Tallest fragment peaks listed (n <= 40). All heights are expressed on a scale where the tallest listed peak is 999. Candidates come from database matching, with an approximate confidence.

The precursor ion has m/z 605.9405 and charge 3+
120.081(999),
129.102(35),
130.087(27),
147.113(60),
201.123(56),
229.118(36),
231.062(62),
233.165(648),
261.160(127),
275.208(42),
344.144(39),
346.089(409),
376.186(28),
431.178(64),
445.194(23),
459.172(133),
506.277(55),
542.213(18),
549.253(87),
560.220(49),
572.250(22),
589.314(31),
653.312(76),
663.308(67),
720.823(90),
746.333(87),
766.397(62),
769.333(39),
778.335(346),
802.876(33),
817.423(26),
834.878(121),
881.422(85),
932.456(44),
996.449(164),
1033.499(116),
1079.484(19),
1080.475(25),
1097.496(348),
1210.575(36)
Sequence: FLDDDITDDIM[Oxidation]C[Carbamidomethyl]AKK
Reliability: 0.99
Alternative assignments: none found
Modifications: oxidation on M11 and carbamidomethylation on C12
Elemental formula: C76H122N18O29S2
Mass error: -3.8 ppm
Intensity explained: 97%
Taxon: Homo sapiens
Observed mass: 1814.800 Da
Residues whose order the peaks leave open: C12-A13
Identified fragments:
120.081(999) (F immonium),
129.102(35) (y1-H2O),
130.087(27) (y1-NH3),
147.113(60) (y1),
201.123(56) (int LD-CO),
229.118(36) (int LD),
231.062(62) (int DD),
233.165(648) (a2),
261.160(127) (b2),
275.208(42) (y2),
344.144(39) (int LDD),
346.089(409) (int DDD),
376.186(28) (b3),
431.178(64) (?),
445.194(23) (int DDIT),
459.172(133) (int LDDD),
506.277(55) (y4),
542.213(18) (?),
549.253(87) (y9²⁺),
560.220(49) (?),
572.250(22) (?),
589.314(31) (y5-CH4SO),
653.312(76) (y5),
663.308(67) (y11²⁺),
720.823(90) (y12²⁺),
746.333(87) (y13-CH4SO²⁺),
766.397(62) (y6),
769.333(39) (y13-H2O²⁺),
778.335(346) (y13²⁺),
802.876(33) (y14-CH4SO²⁺),
817.423(26) (y7-CH4SO),
834.878(121) (y14²⁺),
881.422(85) (y7),
932.456(44) (y8-CH4SO),
996.449(164) (y8),
1033.499(116) (y9-CH4SO),
1079.484(19) (y9-H2O),
1080.475(25) (y9-NH3),
1097.496(348) (y9),
1210.575(36) (y10)

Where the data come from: The specimen is from Homo sapiens. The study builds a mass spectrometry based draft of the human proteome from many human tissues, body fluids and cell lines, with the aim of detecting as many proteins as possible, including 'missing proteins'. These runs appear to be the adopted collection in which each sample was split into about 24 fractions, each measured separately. Proteolysis was carried out with trypsin. The peptide ions were fragmented by HCD.